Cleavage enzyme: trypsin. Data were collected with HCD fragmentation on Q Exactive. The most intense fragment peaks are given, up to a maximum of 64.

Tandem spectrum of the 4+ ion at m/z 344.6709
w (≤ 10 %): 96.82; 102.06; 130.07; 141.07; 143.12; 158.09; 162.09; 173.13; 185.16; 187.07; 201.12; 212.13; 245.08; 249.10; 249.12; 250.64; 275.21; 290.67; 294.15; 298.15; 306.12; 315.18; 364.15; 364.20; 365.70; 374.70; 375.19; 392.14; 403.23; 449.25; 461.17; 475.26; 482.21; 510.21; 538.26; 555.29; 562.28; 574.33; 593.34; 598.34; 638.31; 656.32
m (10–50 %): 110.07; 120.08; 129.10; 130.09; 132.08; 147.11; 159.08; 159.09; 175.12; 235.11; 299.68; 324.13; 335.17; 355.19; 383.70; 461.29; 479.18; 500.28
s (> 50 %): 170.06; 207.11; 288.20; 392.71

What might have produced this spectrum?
{"SFEDLGEHWKK": 0.99}

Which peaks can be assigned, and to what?
102.06 = imm. E, 110.07 = imm. H, 120.08 = imm. F, 129.10 = y1-18, 130.09 = y1-17, 147.11 = y1, 159.08 = internal GE-28, 159.09 = imm. W, 187.07 = internal GE, 207.11 = a2, 235.11 = b2, 245.08 = internal ED, 275.21 = y2, 299.68 = y4^2, 306.12 = internal GEH-18, 315.18 = internal WK, 324.13 = internal GEH, 355.19 = y5-18^2, 364.15 = b3, 364.20 = y5^2, 383.70 = y6-18^2, 392.14 = internal FED, 392.71 = y6^2, 449.25 = y7^2, 461.17 = b4-18, 461.29 = y3, 479.18 = b4, 510.21 = internal GEHW, 562.28 = y9-18^2, 598.34 = y4

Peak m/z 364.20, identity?
Ion y5^2 is the peak at m/z 364.20: the last 5 residues (EHWKK), charge 2+.